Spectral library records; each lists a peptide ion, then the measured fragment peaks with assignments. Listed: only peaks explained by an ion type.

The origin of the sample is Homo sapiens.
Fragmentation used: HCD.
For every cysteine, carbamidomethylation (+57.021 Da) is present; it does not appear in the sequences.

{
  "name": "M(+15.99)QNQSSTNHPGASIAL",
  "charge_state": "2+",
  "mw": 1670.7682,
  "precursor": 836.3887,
  "mz": [110.07,132.10,203.14,212.10,243.11,259.07,276.10,326.14,373.11,390.14,426.23,518.20,628.37,669.77,670.27,678.78,726.81,765.42,1067.54,1154.58,1265.61,1282.63,1396.68],
  "ab": [8,12,25,19,8,17,100,13,10,42,12,22,74,10,17,25,10,12,33,73,27,37,59],
  "assignment": ["H immonium","y1","y2","b2-CH4SO","int(QN)","b2-NH3","b2","b3-CH4SO","b3-NH3","b3","int(PGASI)","b4","y7","b13-H2O++","b13-NH3++","b13++","b14-NH3++","y8","y11","y12","y13-NH3","y13","y14"]
}
Chance of being right: 0.99

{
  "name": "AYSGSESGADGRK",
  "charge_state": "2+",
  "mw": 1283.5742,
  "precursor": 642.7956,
  "mz": [136.08,207.11,235.11,360.24,401.20,453.72,482.23,516.74,525.75,603.33,607.28,633.79,634.29,690.35,819.40,906.43,963.45,1032.47,1050.48],
  "ab": [61,100,31,43,7,8,18,16,64,37,17,9,10,52,23,22,36,8,82],
  "assignment": ["Y immonium","a2","b2","y3","y8-H2O++","y9++","y10++","y11-H2O++","y11++","y6","y12++","prec-H2O++","prec-H2O++ iso1","y7","y8","y9","y10","y11-H2O","y11"]
}
Chance of being right: 0.99